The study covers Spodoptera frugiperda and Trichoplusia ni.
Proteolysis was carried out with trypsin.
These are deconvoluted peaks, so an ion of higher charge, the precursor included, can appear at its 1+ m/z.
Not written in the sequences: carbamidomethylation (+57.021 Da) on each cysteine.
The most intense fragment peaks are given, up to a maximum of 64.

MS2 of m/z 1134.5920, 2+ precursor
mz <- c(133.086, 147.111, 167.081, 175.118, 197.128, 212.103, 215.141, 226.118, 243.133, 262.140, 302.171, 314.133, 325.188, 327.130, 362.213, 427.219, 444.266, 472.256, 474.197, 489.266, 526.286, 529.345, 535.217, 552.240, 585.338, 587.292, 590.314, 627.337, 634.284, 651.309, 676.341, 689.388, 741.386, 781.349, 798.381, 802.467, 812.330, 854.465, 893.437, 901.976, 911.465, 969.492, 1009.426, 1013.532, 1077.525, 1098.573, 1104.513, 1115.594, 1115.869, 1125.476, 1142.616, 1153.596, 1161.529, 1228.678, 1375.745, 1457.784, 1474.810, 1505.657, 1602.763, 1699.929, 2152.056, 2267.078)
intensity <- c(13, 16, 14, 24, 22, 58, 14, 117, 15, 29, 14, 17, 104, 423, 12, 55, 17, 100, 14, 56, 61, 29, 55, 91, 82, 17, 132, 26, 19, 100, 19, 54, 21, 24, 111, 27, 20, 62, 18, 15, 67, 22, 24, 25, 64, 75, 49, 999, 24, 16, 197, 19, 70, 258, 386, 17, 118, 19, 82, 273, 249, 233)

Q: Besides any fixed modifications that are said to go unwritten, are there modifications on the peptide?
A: The answer is no.

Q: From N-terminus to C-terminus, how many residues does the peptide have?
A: Its length is 20 residues.

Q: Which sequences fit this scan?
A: IEPNDPQVFIPSEIVTNIDK
Assignment confidence: 0.99

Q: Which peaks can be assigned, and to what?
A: y1 at 147.111, y2 at 262.140, y4 at 489.266, y5 at 590.314, y6 at 689.388, y7 at 802.467, y10 at 1115.594, y11 at 1228.678, y12 at 1375.745, y13 at 1474.810, y15 at 1699.929, y18^2 at 1013.532, b2 at 243.133, b8 at 893.437, b10 at 1153.596, y10-NH3 at 1098.573, y13-NH3 at 1457.784, a2 at 215.141, int(PN) at 212.103, int(PQ) at 226.118, int(PSE) at 314.133, int(PQV) at 325.188, int(PND) at 327.130, int(IPSE) at 427.219, int(PQVF) at 472.256, int(PSEIV) at 526.286, int(PNDPQ) at 552.240, int(PQVFI) at 585.338, int(PSEIVT) at 627.337, int(PNDPQV) at 651.309

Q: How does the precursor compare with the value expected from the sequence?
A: +0.4 ppm, based on a calculated m/z of 1134.5915.